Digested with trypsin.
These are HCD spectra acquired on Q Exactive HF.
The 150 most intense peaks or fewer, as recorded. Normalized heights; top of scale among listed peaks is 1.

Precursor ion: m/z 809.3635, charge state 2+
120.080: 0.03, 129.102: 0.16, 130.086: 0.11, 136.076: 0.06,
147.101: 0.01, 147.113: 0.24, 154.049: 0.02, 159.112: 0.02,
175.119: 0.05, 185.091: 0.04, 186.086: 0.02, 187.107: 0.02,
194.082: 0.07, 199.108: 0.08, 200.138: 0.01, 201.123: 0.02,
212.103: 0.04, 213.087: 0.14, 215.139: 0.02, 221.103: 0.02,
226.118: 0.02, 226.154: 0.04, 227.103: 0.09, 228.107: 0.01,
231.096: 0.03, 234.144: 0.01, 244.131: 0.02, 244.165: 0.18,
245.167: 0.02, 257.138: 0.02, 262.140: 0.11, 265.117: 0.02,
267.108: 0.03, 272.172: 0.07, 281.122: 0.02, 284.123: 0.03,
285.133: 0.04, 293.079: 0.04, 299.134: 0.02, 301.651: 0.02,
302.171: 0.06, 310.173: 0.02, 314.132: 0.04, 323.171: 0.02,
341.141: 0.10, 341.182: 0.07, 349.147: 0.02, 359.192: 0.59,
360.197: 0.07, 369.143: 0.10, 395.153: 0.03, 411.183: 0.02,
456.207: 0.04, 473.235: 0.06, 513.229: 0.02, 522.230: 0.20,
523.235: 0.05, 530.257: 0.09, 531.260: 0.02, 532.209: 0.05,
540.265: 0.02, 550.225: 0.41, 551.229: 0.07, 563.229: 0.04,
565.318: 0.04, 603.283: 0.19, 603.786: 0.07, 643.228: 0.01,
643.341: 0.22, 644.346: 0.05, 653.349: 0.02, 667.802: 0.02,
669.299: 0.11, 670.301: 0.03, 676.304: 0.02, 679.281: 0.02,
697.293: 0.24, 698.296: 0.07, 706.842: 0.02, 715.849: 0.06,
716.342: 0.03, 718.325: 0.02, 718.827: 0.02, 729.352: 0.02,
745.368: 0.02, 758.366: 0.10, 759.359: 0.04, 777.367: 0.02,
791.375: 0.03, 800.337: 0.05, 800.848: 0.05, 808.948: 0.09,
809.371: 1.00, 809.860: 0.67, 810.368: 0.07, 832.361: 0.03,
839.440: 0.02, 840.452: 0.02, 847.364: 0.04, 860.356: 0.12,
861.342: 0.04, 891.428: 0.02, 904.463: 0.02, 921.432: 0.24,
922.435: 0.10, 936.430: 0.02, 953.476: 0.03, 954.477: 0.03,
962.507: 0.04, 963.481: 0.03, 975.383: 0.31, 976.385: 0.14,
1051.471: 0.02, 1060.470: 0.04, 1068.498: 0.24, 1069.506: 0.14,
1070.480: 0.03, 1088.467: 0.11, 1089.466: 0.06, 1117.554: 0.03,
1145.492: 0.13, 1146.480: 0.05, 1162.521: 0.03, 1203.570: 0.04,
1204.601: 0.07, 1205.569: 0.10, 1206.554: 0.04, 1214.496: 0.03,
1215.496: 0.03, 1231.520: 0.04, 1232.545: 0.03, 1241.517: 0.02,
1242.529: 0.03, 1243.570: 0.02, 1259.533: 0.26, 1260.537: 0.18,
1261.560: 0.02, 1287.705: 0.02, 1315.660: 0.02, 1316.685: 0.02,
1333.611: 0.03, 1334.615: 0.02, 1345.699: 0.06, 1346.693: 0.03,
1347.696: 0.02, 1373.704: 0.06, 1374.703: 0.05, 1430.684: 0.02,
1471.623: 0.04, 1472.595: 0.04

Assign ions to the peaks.
147.113: y1, 262.140: y2, 359.192: y3, 473.235: y4, 530.257: y5, 643.341: y6, 758.366: y7, 921.432: y8, 1068.498: y9, 1205.569: y10, 603.283: y10(2+), 667.802: y11(2+), 718.325: y12(2+), 284.123: b3, 550.225: b5, 697.293: b6, 860.356: b7, 975.383: b8, 1088.467: b9, 1145.492: b10, 1259.533: b11, 1471.623: b13, 129.102: y1-18, 130.086: y1-17, 244.131: y2-18, 341.182: y3-18, 456.207: y4-17, 513.229: y5-17, 1051.471: y9-17, 395.153: b4-18, 532.209: b5-18, 679.281: b6-18, 1241.517: b11-18, 522.230: a5, 669.299: a6, 832.361: a7, 1060.470: a9, 185.091: internal PD-28, 212.103: internal NP, 213.087: internal PD, 231.096: internal TE, 257.138: internal HF-28, 267.108: internal EH, 285.133: internal HF, 563.229: internal HFYD, 120.080: imm. F, 136.076: imm. Y, 360.197: y3 iso1, 523.235: a5 iso1, 531.260: y5 iso1, 551.229: b5 iso1, 603.786: y10(2+) iso1, 644.346: y6 iso1, 670.301: a6 iso1, 698.296: b6 iso1, 718.827: y12(2+) iso1, 922.435: y8 iso1, 976.385: b8 iso1, 1069.506: y9 iso1, 1089.466: b9 iso1, 1242.529: b11-18 iso1, 1260.537: b11 iso1

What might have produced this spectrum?
(pyro)-QATEHFYDLGNPDK
Match confidence: 0.99